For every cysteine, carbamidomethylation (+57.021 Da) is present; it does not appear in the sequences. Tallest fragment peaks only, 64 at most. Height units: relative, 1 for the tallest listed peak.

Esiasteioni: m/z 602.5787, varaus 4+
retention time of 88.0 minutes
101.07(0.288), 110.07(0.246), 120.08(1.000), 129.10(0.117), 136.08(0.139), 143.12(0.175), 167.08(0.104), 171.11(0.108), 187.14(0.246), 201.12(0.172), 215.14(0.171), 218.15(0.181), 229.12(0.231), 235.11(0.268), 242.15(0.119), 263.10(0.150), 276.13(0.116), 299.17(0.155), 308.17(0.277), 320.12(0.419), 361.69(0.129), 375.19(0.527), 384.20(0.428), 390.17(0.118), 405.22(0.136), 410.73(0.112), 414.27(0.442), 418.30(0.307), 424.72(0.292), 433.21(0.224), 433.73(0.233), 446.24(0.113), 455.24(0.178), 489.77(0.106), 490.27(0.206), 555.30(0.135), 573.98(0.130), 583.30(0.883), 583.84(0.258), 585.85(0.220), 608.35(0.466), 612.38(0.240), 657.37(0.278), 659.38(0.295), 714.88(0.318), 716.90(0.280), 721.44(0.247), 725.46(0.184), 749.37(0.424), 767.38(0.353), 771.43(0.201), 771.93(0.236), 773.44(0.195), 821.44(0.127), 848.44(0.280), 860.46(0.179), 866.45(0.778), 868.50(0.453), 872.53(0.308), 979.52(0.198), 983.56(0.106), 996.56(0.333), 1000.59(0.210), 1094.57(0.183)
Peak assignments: 218.15 -> y2; 414.27 -> y4; 608.35 -> y6; 721.44 -> y7; 868.50 -> y8; 996.56 -> y9; 583.84 -> y11^2; 657.37 -> y12^2; 714.88 -> y13^2; 771.43 -> y14^2; 171.11 -> b2; 308.17 -> b3; 455.24 -> b4; 583.30 -> b5; 767.38 -> b7; 384.20 -> b7^2; 866.45 -> b8; 433.73 -> b8^2; 490.27 -> b9^2; 1094.57 -> b10; 129.10 -> y1-18; 201.12 -> y2-17; 749.37 -> b7-18; 375.19 -> b7-18^2; 848.44 -> b8-18; 424.72 -> b8-18^2; 143.12 -> a2; 555.30 -> a5; 229.12 -> int(LD); 235.11 -> int(DF-28); 242.15 -> int(IQ); 263.10 -> int(DF); 276.13 -> int(FQ); 299.17 -> int(GIQ); 320.12 -> int(DFG); 433.21 -> int(LDFG); 446.24 -> int(FGIQ); 101.07 -> Imm-Q; 110.07 -> Imm-H; 120.08 -> Imm-F; 771.93 -> y14^2 isotope
Assignment: GLHFQPSVLDFGIQFLGHPVAK (near certain, 99%)
Mods: none | Source protein: Transmembrane protein 131-like (TMEM131L, A2VDJ0) | Taxon: Homo sapiens

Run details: The sample material stems from Homo sapiens. Sample conditions: strain: Jurkat; extract: K-GG peptide immunoprecipitation; method: SILAC triple labelling (light/medium/heavy), basic reversed-phase fractionation; fraction: basic reversed-phase fraction 5. Protein digestion was performed with trypsin. The fragmentation method was HCD.